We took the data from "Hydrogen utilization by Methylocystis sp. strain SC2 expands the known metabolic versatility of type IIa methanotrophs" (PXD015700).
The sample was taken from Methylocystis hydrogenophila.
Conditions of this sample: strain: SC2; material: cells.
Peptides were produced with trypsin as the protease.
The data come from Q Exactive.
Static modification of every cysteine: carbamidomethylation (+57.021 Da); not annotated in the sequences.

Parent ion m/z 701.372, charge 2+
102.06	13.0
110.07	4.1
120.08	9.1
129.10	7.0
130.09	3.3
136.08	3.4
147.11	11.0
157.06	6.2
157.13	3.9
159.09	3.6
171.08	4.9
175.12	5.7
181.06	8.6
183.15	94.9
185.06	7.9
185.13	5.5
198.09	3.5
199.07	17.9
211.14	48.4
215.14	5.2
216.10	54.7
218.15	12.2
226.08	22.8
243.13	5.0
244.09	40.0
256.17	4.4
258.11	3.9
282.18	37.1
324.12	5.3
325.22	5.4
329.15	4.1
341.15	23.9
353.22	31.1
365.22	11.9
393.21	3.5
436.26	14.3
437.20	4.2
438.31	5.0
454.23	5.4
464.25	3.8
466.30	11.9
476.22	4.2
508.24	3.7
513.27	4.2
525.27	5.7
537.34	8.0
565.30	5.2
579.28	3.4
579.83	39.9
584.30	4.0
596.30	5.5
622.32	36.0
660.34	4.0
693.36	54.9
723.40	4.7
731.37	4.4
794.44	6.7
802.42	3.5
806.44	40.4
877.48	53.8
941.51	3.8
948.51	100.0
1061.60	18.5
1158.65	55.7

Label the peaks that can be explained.
- y(1), 147.11
- y(2), 218.15
- y(3), 365.22
- y(4), 436.26
- y(5), 565.30
- y(6), 622.32
- y(7), 693.36
- y(8), 806.44
- y(9), 877.48
- y(10), 948.51
- y(11), 1061.60
- y(12), 1158.65
- y(12)^2+, 579.83
- b(2), 244.09
- b(3), 341.15
- b(4), 454.23
- b(5), 525.27
- b(6), 596.30
- y(1)-H2O, 129.10
- y(1)-NH3, 130.09
- b(2)-H2O, 226.08
- b(3)-NH3, 324.12
- b(4)-NH3, 437.20
- b(5)-NH3, 508.24
- b(6)-NH3, 579.28
- a(2), 216.10
- internal IA-CO, 157.13
- internal PI-CO, 183.15
- internal IA, 185.13
- internal PI, 211.14
- internal IAA, 256.17
- internal AGE, 258.11
- internal PIA, 282.18
- internal AGEA, 329.15
- internal PIAA, 353.22
- internal PIAAL, 466.30
- internal PIAALA, 537.34
- immonium E, 102.06
- immonium F, 120.08

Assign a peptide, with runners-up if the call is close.
NEPIAALAGEAFAK
Reliability: confident, 99%

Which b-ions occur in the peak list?
b2, b3, b4, b5 and b6.

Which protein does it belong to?
Uncharacterized protein (F7D13_06245, A0ABX6EGX5, Methylocystis rosea), residues 10 to 23; number of other genes with the same peptide: 1.

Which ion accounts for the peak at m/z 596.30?
Identity of m/z 596.30: b(6) - the first 6 residues (NEPIAA), charge 1+.

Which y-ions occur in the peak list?
y1, y2, y3, y4, y5, y6, y7, y8, y9, y10, y11 and y12.